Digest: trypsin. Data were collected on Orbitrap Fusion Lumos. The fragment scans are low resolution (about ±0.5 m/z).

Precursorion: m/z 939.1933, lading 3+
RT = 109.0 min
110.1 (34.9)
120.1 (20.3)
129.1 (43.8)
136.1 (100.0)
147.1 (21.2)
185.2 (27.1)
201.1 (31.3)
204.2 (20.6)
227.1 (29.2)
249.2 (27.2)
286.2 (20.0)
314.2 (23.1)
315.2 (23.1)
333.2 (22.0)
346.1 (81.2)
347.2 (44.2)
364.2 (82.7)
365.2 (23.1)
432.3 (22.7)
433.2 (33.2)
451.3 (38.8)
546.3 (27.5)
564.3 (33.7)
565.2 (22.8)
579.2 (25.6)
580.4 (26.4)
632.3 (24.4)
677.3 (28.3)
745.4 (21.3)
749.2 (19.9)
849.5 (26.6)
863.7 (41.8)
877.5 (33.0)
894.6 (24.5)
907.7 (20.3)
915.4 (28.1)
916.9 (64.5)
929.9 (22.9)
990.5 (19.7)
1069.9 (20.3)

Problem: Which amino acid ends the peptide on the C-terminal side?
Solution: K, lysine.

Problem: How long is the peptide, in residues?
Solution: The peptide is 26 residues long.

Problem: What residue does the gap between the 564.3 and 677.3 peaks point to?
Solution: Here the gap is 113.0, a match for leucine or isoleucine (L/I) with its residue mass of 113.1.

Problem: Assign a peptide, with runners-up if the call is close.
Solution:
1. LLHSLIAELKPEMSGPALAVIENLEK (confidence 99%)

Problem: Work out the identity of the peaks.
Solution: y1 +K = 147.1, y5 = 632.3, y6 +I = 745.4, y8 +AV = 915.4, y20²⁺ = 1069.9, y24³⁺ = 863.7, b2 +LL = 227.1, b3 +H = 364.2, b4 +S = 451.3, b5 +L = 564.3, b6 +I = 677.3, b8 +AE = 877.5, b9 +L = 990.5, b17²⁺ = 894.6, y1-H2O = 129.1, b3-H2O = 346.1, b4-H2O = 433.2, b5-H2O = 546.3, y16²⁺ or a8 = 849.5, immonium H = 110.1, b3 isotope = 365.2

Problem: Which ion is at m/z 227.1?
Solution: Peak at m/z 227.1, assigned b2: the first 2 residues (LL), charge 1+.